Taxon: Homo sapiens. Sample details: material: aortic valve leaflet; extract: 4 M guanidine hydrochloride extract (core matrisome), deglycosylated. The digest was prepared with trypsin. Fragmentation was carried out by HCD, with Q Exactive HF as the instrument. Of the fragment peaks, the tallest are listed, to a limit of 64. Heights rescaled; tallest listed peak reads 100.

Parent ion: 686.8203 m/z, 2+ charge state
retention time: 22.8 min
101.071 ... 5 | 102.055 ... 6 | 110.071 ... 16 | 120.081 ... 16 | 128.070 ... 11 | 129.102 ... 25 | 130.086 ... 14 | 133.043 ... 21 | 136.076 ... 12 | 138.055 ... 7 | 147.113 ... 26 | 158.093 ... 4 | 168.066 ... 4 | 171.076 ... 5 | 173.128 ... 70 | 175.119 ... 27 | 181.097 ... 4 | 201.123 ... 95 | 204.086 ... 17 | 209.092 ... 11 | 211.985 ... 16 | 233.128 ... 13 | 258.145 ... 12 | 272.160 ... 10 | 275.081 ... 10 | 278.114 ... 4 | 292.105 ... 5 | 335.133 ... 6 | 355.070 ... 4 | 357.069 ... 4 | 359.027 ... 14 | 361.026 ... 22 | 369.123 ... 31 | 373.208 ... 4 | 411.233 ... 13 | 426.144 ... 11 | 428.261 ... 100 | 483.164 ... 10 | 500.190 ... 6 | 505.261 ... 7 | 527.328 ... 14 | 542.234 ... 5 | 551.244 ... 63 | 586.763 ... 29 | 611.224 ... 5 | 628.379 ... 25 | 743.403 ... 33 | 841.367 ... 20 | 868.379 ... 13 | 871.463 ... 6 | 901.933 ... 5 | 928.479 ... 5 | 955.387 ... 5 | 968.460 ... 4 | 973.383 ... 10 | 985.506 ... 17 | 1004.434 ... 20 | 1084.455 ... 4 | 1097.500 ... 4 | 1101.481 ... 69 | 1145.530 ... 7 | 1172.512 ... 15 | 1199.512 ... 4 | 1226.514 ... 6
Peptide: SLAPYAQDTQEK with a sodium ion in place of a proton (+21.982 Da); the site is not settled
Match confidence: fairly high
Source protein: Apolipoprotein A-IV (APOA4, P06727); Protein positions: 222-233; Neutral mass: 1371.626 Da
Annotated peaks: 147.113 is y1, 505.261 is y4, 841.367 is y7, 1004.434 is y8, 1101.481 is y9, 551.244 is y9++, 1172.512 is y10, 586.763 is y10++, 201.123 is b2, 272.160 is b3, 868.379 is b8, 129.102 is y1-H2O, 130.086 is y1-NH3, 258.145 is y2-H2O, 1084.455 is y9-NH3, 542.234 is y9-H2O++, 173.128 is a2, 101.071 is Imm-Q, 102.055 is Imm-E, 136.076 is Imm-Y